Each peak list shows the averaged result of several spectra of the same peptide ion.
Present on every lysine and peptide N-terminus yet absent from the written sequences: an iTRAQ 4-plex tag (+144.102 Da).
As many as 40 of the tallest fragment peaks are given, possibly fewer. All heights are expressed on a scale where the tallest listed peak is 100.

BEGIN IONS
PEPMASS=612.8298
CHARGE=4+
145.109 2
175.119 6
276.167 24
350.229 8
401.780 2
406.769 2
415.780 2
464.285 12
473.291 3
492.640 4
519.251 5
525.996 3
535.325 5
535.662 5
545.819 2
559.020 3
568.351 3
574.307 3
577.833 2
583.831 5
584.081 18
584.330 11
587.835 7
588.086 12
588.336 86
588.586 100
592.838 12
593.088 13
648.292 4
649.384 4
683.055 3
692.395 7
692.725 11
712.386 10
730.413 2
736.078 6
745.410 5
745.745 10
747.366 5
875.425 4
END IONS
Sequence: RKGS[+79.9663]LDYLKQVENETR
Confidence: 99%
Modified residues: phosphorylation on S4; Calculated monoisotopic mass: 2447.2899 Da; Share of listed intensity explained: 63%; Cleavages seen: 8 of 15; Protein match: Leucine zipper protein 1 (Luzp1, Q8R4U7); Order taken from the database: R1-D6, Y7-L8, N13-E14
Fragment matches: 588.586 (p-H3PO4^4+ iso1) | 588.336 (p-H3PO4^4+) | 276.167 (y2) | 464.285 (b6-H3PO4^2+) | 712.386 (y10^2+) | 350.229 (b4-H3PO4^2+) | 175.119 (y1) | 747.366 (y6) | 519.251 (y4) | 648.292 (y5) | 875.425 (y7) | 574.307 (y8^2+) | 545.819 (b7-H3PO4^2+) | 406.769 (b5-H3PO4^2+) | 145.109 (tag ion)

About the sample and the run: Taxonomy: Mus musculus. Fragmentation used: HCD.